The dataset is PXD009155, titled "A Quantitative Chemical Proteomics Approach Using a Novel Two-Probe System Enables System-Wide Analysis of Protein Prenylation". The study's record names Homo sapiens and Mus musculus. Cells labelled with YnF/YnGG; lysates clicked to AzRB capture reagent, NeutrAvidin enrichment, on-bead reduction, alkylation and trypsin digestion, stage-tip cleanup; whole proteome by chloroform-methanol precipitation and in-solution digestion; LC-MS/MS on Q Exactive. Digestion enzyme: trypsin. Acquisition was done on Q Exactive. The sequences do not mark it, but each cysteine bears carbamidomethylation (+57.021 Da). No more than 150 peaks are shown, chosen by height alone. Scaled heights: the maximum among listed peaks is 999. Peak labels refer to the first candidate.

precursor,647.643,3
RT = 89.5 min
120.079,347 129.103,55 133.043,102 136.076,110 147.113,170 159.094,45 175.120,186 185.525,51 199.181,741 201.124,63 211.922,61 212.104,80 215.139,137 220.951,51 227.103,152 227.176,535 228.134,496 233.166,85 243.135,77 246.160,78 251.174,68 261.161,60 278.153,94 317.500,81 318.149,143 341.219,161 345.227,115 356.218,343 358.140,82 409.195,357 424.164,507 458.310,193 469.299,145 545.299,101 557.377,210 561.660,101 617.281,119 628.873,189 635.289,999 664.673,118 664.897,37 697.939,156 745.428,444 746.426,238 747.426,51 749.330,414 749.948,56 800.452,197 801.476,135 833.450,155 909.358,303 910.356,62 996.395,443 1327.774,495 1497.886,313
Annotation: {"120.08": "imm F", "129.10": "y(1)-H2O", "133.04": "imm C(cam)", "147.11": "y(1)", "199.18": "a(2)", "201.12": "internal-LS", "212.10": "internal-NP", "215.14": "internal-LE-CO", "227.10": "internal-PE", "227.18": "b(2)", "233.17": "internal-LF-CO", "243.14": "internal-LE", "261.16": "internal-LF", "278.15": "y(2)", "318.15": "y(5)²⁺", "356.22": "b(3)", "358.14": "internal-PEM", "409.20": "y(3)", "469.30": "b(4)", "617.28": "y(5)-H2O", "635.29": "y(5)", "749.33": "y(6)", "909.36": "y(7)", "910.36": "y(7)+i", "996.40": "y(8)"}
Match: LLELFTDLSCNPEMMK (high)
Elemental formula: C84H137N19O27S3; Cleavages seen: 10 of 15; Protein's organism: Homo sapiens; Measured neutral mass: 1939.907 Da; Order not fixed by the main ion series: F5-L8, P12-E13